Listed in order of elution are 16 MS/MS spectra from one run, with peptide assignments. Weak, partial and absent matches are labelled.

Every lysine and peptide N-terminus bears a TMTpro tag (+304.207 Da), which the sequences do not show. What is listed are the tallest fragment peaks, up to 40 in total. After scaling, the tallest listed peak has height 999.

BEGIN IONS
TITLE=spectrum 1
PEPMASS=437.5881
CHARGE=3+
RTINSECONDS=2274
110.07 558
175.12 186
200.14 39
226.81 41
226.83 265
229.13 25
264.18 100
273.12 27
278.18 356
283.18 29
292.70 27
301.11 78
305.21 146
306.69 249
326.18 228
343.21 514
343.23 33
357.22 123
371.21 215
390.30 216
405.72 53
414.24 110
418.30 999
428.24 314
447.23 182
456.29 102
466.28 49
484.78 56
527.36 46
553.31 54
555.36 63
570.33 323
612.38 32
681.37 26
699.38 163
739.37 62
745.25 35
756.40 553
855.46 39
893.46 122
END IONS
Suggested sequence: LHGENIPAR, near certain, 99%
Elemental formula: C51[13C]7H96N16[15N]2O16
Calculated monoisotopic mass: 1309.7427 Da
Explained intensity: 86%
Neutral mass: 1309.742 Da
What each peak is: b1 418.30, imm H 110.07, y7 756.40, y3 343.21, b2^2 278.18, y5 570.33, b5^2 428.24, b3^2 306.69, y3-NH3 326.18, a1 390.30, b4^2 371.21, y1 175.12, y8^2 447.23, y6 699.38, cleaved tag 305.21, y8 893.46, y4 456.29, internal GEN 301.11, b2 555.36, y7-NH3 739.37, b6^2 484.78, y5-NH3 553.31, a2 527.36, b5 855.46, b3 612.38, y6-H2O 681.37, y2-NH3 229.13

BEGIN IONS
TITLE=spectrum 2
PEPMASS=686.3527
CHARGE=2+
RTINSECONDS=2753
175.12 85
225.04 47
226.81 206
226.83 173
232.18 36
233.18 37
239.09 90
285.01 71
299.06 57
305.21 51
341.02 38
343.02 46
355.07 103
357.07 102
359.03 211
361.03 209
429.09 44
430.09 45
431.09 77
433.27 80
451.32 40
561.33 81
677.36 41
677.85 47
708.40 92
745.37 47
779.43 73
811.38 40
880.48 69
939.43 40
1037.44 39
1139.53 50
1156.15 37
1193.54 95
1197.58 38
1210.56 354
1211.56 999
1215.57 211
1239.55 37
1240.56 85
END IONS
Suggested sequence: QQFATMGER, near certain, 99%
Elemental formula: C52[13C]7H95N15[15N]2O18S
Calculated monoisotopic mass: 1370.6937 Da
Explained intensity: 16%
Neutral mass: 1370.691 Da
What each peak is: b3 708.40, y1 175.12, b2 561.33, b1 433.27, b4 779.43, b5 880.48, cleaved tag 305.21, p-NH3^2 677.85, y8 939.43, y7 811.38, b8 1197.58

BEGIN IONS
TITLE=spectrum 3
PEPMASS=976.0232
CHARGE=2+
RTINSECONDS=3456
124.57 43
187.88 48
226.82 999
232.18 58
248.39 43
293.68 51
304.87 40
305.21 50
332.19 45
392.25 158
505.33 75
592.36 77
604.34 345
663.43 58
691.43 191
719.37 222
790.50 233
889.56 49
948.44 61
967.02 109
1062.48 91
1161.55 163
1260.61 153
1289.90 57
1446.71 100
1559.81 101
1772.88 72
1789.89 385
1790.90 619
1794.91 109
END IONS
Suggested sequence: SISVVVNNDDATTGVR, near certain, 99%
Elemental formula: C75[13C]7H140N22[15N]2O30
Calculated monoisotopic mass: 1950.0343 Da
Explained intensity: 47%
Neutral mass: 1950.032 Da
What each peak is: y6 604.34, b5 790.50, y7 719.37, b4 691.43, y11 1161.55, b1 392.25, y12 1260.61, p-H2O^2 967.02, y15 1559.81, y14 1446.71, y10 1062.48, b3 592.36, b2 505.33, y9 948.44, a4 663.43, cleaved tag 305.21, b6 889.56

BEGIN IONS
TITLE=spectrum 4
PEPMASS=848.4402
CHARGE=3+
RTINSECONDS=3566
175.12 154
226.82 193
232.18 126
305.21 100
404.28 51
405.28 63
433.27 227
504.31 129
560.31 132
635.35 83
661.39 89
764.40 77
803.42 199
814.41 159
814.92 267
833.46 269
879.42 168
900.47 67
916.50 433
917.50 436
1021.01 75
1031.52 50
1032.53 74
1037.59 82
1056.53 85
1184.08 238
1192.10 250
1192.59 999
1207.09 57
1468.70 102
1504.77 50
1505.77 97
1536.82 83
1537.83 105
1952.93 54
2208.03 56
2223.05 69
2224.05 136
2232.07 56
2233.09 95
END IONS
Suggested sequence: QAMEDNKSDIGWGSQIR, near certain, 99%
Elemental formula: C96[13C]14H177N27[15N]4O35S
Calculated monoisotopic mass: 2542.3095 Da
Explained intensity: 44%
Neutral mass: 2542.299 Da
What each peak is: y8 isotope 917.50, y8 916.50, b9^2 isotope 814.92, b1 433.27, y7 803.42, b5 879.42, b9^2 814.41, y1 175.12, y5 560.31, b2 504.31, cleaved tag 305.21, b3 635.35, b4 764.40, b13^2 1021.01, a1 405.28, y9 1031.52

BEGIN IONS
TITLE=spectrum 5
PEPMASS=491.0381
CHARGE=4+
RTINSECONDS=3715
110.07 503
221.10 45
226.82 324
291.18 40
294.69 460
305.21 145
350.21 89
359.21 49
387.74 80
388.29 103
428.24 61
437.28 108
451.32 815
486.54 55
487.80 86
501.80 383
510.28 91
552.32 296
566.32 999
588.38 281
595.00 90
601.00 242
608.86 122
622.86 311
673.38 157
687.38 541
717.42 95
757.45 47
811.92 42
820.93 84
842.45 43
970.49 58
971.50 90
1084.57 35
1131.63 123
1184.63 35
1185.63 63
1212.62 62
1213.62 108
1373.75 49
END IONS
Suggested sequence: LRAEVEELEHK, near certain, 99%
Elemental formula: C74[13C]14H147N19[15N]4O26
Calculated monoisotopic mass: 1960.1239 Da
Explained intensity: 69%
Neutral mass: 1960.123 Da
What each peak is: b7^2 566.32, y1 451.32, b9^2 687.38, imm H 110.07, y2^2 294.69, b6^2 501.80, b8^2 622.86, y2 588.38, cleaved tag 305.21, b7 1131.63, b5^2 437.28, y3 717.42, y3-H2O^2 350.21, b4^2 387.74, p-H2O^4 486.54, y3^2 359.21, b9 1373.75, b4-NH3 757.45

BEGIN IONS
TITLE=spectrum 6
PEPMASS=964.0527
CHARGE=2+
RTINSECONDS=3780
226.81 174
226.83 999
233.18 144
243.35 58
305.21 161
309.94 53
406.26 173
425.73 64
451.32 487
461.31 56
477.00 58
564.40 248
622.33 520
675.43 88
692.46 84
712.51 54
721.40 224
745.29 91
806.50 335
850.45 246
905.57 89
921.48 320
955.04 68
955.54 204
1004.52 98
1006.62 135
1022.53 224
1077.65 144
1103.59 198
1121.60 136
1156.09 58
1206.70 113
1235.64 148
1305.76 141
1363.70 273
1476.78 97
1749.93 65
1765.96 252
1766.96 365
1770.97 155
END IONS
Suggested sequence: TTDVEATVNQIK, near certain, 99%
Elemental formula: C71[13C]14H145N17[15N]4O28
Calculated monoisotopic mass: 1926.0919 Da
Explained intensity: 65%
Neutral mass: 1926.091 Da
What each peak is: b3 622.33, y1 451.32, y4 806.50, b6 921.48, b10 1363.70, y2 564.40, b5 850.45, b7 1022.53, b4 721.40, p-NH3^2 955.54, b8-H2O 1103.59, b1 406.26, cleaved tag 305.21, b9 1235.64, y7 1077.65, y9 1305.76, b8 1121.60, y6 1006.62, y8 1206.70, b7-H2O 1004.52, b11 1476.78, y5 905.57, y3-NH3 675.43, y3 692.46, p-H2O^2 955.04

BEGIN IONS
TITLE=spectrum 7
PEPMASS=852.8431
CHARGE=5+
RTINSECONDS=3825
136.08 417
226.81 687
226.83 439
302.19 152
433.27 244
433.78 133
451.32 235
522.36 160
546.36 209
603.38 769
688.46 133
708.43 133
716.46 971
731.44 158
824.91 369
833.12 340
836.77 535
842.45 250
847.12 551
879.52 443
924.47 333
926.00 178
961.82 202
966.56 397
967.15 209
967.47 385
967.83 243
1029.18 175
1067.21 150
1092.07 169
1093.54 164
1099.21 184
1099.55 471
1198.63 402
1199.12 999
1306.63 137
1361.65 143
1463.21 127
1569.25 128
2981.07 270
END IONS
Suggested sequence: QIGIYSPNGQQYTPQDREQVAYYKEDEK, very likely, 90%
Elemental formula: C171[13C]21H294N42[15N]6O60
Calculated monoisotopic mass: 4259.1957 Da
Explained intensity: 30%
Neutral mass: 4259.179 Da
What each peak is: b4 716.46, b3 603.38, b5 879.52, imm Y 136.08, b6 966.56, b1 433.27, y1 451.32, b2 546.36, a4 688.46

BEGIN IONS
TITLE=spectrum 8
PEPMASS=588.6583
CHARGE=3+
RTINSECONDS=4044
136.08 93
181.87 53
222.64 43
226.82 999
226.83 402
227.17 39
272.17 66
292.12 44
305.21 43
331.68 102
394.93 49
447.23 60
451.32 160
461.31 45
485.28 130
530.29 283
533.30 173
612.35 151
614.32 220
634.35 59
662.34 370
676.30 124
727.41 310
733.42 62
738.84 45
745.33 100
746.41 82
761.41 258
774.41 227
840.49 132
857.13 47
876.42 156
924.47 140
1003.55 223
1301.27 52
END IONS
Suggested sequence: NNEVYLIEVNPR, near certain, 99%
Elemental formula: C72[13C]7H127N19[15N]2O24
Calculated monoisotopic mass: 1762.9538 Da
Explained intensity: 40%
Neutral mass: 1762.953 Da
What each peak is: b3 662.34, y6 727.41, b4 761.41, y8 1003.55, y5 614.32, b2 533.30, b5 924.47, y7 840.49, y4 485.28, imm Y 136.08, y2 272.17, a4 733.42, a3 634.35

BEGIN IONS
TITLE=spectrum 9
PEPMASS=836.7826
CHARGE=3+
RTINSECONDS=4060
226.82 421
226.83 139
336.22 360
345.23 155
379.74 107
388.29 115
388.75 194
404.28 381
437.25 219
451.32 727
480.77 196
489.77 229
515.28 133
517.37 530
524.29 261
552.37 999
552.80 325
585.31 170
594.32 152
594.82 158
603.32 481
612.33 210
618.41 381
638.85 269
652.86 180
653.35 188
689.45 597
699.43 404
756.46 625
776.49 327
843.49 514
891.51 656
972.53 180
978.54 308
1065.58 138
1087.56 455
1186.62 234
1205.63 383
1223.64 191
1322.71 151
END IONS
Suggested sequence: VITASDSSGTVVDESGFTK, near certain, 99%
Elemental formula: C96[13C]14H180N22[15N]4O39
Calculated monoisotopic mass: 2507.3252 Da
Explained intensity: 64%
Neutral mass: 2507.326 Da
What each peak is: y2 552.37, y1 451.32, b6 891.51, y4 756.46, b4 689.45, b2 517.37, y5 843.49, y7 1087.56, y3 699.43, b10-H2O 1205.63, b1 404.28, b3 618.41, b5 776.49, b7 978.54, y8 1186.62, b10 1223.64, y6 972.53, b11 1322.71, b8 1065.58

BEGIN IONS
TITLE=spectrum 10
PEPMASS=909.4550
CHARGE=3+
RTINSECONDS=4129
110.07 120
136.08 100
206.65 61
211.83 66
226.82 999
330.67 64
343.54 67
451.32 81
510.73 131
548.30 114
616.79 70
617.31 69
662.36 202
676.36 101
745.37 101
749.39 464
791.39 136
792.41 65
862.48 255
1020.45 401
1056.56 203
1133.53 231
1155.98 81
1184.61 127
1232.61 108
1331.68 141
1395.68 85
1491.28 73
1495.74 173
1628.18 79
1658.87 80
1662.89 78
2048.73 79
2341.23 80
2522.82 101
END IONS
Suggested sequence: NEQDGGDLVYFQGHISPGVYAR, near certain, 99%
Elemental formula: C115[13C]7H181N31[15N]2O38
Calculated monoisotopic mass: 2725.3421 Da
Explained intensity: 52%
Neutral mass: 2725.343 Da
What each peak is: y7 749.39, b7 1020.45, y8 862.48, b8 1133.53, y10 1056.56, y6 662.36, y12 1331.68, b4 791.39, y11 1184.61, imm H 110.07, b2 548.30, b9 1232.61, b3 676.36, imm Y 136.08, b10 1395.68

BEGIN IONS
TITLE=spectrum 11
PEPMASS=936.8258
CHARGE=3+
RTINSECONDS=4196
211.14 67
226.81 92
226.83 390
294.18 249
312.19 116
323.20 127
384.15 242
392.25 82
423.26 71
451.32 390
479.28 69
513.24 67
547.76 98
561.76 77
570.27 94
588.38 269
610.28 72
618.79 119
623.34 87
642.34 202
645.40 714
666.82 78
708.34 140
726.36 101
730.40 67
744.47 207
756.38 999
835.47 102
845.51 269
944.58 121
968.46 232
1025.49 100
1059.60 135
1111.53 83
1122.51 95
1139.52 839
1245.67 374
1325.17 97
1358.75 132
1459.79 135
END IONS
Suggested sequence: SSYNPDGNPLTIGEDVTVGHK, near certain, 99%
Elemental formula: C110[13C]14H196N28[15N]4O41
Calculated monoisotopic mass: 2807.4587 Da
Explained intensity: 82%
Neutral mass: 2807.456 Da
What each peak is: b4 756.38, b8 1139.52, y3 645.40, y1 451.32, y9 1245.67, y2 588.38, y5 845.51, internal PLT-H2O 294.18, internal NPDG 384.15, b6 968.46, y4 744.47, b3 642.34, y7 1059.60, y11 1459.79, y10 1358.75, y3^2 323.20, y6 944.58, internal PLT 312.19, y13^2 835.47, b7 1025.49, b8-NH3 1122.51, y9^2 623.34, a8 1111.53, b1 392.25, y5^2 423.26, b2 479.28, internal PL 211.14, y11^2 730.40

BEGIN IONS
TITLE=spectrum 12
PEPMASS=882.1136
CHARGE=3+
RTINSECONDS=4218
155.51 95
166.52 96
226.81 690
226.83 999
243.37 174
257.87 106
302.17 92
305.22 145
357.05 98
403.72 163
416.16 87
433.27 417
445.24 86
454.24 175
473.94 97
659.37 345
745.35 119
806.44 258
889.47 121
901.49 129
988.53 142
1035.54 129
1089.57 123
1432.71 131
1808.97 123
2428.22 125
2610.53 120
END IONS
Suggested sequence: QPEFTQIDVETSFM[Oxidation]TAPQVR, toss-up, 60%
Neutral mass: 2643.319 Da
What each peak is: b1 433.27, b3 659.37, b4 806.44, cleaved tag 305.22, y13-CH4SO 1432.71, y8-CH4SO 901.49, b6 1035.54, y10-CH4SO 1089.57, b5-H2O 889.47

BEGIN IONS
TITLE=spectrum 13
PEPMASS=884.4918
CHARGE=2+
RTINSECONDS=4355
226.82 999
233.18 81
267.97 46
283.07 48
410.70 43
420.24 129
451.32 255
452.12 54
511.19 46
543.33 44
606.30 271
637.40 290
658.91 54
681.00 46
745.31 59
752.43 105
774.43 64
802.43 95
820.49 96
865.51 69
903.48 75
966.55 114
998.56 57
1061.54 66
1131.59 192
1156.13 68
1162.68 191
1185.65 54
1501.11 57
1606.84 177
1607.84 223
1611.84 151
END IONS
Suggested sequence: DGEPVTLDWK, near certain, 99%
Elemental formula: C68[13C]14H128N14[15N]4O24
Calculated monoisotopic mass: 1766.9700 Da
Explained intensity: 43%
Neutral mass: 1766.969 Da
What each peak is: y2 637.40, b3 606.30, y1 451.32, b8 1131.59, y7 1162.68, b1 420.24, y5 966.55, y3 752.43, b5 802.43, b6 903.48, y4 865.51, a5 774.43

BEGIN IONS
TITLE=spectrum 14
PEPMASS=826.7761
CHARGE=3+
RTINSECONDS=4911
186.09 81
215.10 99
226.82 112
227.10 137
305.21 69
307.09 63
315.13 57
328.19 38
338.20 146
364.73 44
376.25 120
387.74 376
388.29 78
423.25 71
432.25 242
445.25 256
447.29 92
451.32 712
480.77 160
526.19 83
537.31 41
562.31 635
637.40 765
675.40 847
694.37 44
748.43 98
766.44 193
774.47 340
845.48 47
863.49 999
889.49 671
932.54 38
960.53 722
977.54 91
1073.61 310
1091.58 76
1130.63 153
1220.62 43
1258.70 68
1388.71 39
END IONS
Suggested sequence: AADLVDALGQENNPEWK, near certain, 99%
Elemental formula: C97[13C]14H174N24[15N]4O35
Calculated monoisotopic mass: 2477.3047 Da
Explained intensity: 84%
Neutral mass: 2477.306 Da
What each peak is: y4 863.49, b4 675.40, y2 637.40, b7 960.53, y1 451.32, b6 889.49, b3 562.31, b5 774.47, b8 1073.61, y4^2 432.25, y3 766.44, b9 1130.63, internal PE 227.10, b1 376.25, internal VD 215.10, y3-H2O 748.43, b2 447.29, y5 977.54, internal GQ 186.09, y6 1091.58, y4-H2O^2 423.25, cleaved tag 305.21, b10 1258.70, internal GQE 315.13, y4-H2O 845.48, y7 1220.62, a7 932.54, internal DLV 328.19

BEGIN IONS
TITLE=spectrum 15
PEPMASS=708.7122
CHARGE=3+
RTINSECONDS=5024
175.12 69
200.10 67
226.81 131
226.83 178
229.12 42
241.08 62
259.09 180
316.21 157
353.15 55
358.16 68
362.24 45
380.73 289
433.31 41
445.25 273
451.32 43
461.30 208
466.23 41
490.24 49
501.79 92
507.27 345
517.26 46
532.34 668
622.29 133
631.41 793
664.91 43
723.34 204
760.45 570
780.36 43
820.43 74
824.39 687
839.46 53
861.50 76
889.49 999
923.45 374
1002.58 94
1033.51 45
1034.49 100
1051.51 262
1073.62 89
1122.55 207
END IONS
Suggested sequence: GVAVEELAQVTTDNFAR, near certain, 99%
Elemental formula: C86[13C]7H151N23[15N]2O31
Calculated monoisotopic mass: 2123.1183 Da
Explained intensity: 82%
Neutral mass: 2123.115 Da
What each peak is: b6 889.49, b4 631.41, y7 824.39, b3 532.34, b5 760.45, y8 923.45, y4 507.27, y9 1051.51, b2 461.30, y10 1122.55, y6 723.34, internal EE 259.09, y5 622.29, y9-NH3 1034.49, b7 1002.58, b8 1073.62, a6 861.50, y1 175.12, internal VEE 358.16, internal AQ 200.10, internal EE-H2O 241.08, y4-NH3 490.24, y9-H2O^2 517.26, b1 362.24, y9-H2O 1033.51, internal VE 229.12, a2 433.31

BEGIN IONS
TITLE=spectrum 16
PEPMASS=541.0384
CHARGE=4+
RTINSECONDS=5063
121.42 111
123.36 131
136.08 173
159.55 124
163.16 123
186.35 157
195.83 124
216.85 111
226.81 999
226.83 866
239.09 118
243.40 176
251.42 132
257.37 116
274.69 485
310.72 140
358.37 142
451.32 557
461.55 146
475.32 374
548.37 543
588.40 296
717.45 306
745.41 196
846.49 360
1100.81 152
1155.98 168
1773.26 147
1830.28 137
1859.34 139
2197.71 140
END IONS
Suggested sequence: GLIEEMASAYEDPK, very likely, 90%
Elemental formula: C83[13C]14H155N17[15N]4O31S
Calculated monoisotopic mass: 2160.1270 Da
Explained intensity: 39%
Neutral mass: 2160.124 Da
What each peak is: y1 451.32, y2 548.37, y2^2 274.69, b2 475.32, b5 846.49, b4 717.45, b3 588.40, imm Y 136.08

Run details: The peptides result from digestion with trypsin. Source instrument: Orbitrap Fusion Lumos.